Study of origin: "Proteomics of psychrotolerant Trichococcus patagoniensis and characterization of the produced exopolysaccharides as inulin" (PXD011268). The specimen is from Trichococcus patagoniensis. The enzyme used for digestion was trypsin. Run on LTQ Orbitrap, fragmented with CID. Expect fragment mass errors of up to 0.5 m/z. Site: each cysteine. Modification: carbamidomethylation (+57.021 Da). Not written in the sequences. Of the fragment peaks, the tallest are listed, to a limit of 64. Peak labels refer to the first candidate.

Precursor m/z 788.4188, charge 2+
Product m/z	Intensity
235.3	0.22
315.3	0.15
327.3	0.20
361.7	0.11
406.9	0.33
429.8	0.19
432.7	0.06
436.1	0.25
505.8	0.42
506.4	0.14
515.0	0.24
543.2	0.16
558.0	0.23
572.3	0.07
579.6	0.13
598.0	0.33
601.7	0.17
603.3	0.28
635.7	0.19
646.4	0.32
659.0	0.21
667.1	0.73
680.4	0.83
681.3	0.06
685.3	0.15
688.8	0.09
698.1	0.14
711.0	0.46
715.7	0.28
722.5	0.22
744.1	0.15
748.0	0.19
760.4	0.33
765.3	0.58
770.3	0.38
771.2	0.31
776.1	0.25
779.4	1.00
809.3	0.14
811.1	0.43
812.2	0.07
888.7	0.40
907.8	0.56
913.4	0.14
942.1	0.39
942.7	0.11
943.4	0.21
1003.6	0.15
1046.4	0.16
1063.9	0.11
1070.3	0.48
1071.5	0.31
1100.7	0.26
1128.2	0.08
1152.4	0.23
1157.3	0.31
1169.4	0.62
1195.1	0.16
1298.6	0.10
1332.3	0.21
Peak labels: y7 at 811.1, y8 +M at 942.1, y9 +K at 1070.3, y10 +V at 1169.4, y11 +Y at 1332.3, y11²⁺ at 667.1, b4 at 406.9, b5 +V at 505.8, b7 +KM at 765.3, y10-NH3 at 1152.4, b7-NH3 at 748.0, b9-H2O at 943.4, b11²⁺ or y5-NH3 at 598.0, prec-H2O²⁺ at 779.4, y7 iso1 at 812.2, y9 iso1 at 1071.5
Interpretation: SGVYVKMPVFSFSK, probability 0.99
Formula: C75H114N16O19S
Matched intensity: 40%
Bond coverage: 5 of 13
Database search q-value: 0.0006
Organism: Trichococcus patagoniensis
Residues the ladder does not order: S1-V3, P8-K14